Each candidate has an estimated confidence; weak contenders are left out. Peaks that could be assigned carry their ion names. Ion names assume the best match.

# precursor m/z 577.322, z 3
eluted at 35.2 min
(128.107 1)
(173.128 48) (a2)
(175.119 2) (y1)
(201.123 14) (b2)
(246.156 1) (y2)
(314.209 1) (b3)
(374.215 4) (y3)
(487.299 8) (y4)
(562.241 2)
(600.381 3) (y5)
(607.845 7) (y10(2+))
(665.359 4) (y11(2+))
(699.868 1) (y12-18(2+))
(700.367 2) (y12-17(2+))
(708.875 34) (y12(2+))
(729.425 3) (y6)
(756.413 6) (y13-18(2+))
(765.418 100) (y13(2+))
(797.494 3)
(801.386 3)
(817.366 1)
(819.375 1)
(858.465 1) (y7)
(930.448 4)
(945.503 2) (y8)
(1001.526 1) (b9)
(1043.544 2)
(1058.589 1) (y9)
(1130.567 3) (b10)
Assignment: SILSDRLSEEILQAR (prob. 0.99)
Theoretical neutral mass: 1728.9370 Da | Bonds covered: 13 of 14 | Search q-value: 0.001 | Protein: threonine ammonia-lyase (Amuc_0585, B2UPE5) | Residues: 21-35 | Termini: one end was not made by the enzyme

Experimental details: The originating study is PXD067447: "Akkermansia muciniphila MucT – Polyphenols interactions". The sample is from Akkermansia muciniphila ATCC BAA-835. Sample conditions: strain: MucT (ATCC BAA-835); material: cells; medium: basal medium; treatment: vehicle control; time: 21 h. The proteins had been digested by trypsin. These are HCD spectra acquired on Orbitrap Exploris 480.